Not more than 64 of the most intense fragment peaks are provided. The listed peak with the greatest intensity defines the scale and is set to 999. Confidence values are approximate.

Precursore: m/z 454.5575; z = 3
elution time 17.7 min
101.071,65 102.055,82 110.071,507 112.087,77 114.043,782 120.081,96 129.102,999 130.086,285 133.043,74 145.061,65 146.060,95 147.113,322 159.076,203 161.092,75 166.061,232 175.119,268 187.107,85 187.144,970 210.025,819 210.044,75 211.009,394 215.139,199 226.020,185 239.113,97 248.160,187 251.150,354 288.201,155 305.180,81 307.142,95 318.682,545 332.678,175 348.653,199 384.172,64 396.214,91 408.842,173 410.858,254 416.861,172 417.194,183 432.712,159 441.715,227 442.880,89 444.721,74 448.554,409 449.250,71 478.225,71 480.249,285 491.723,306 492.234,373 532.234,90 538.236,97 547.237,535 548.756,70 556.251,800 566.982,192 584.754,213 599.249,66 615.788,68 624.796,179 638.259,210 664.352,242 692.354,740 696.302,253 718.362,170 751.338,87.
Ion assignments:
y1 +K	147.113
y2 +C[Carbamidomethyl]	307.142
y4 +YE	599.249
y5 +P	696.302
y5^2+	348.653
y9^2+	556.251
y10^2+ +H	624.796
y10^3+	416.861
b2 +IH	251.150
y1-H2O	129.102
y1-NH3	130.086
y10-H2O^2+	615.788
precursor-H2O^3+	448.554
immonium E	102.055
immonium H	110.071
immonium C(cam)	133.043
y10^3+ 13C	417.194
Leading candidate: IHTGEKPYEC[Carbamidomethyl]K
Match probability: 70%

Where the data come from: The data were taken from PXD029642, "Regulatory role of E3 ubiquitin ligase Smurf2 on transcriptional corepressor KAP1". The analysed material came from Homo sapiens. Recorded for this sample: strain: HEK293T; material: cells; genotype: FLAG-KAP1 overexpression. Digested with trypsin. Mass spectrometer Q Exactive, fragmentation HCD.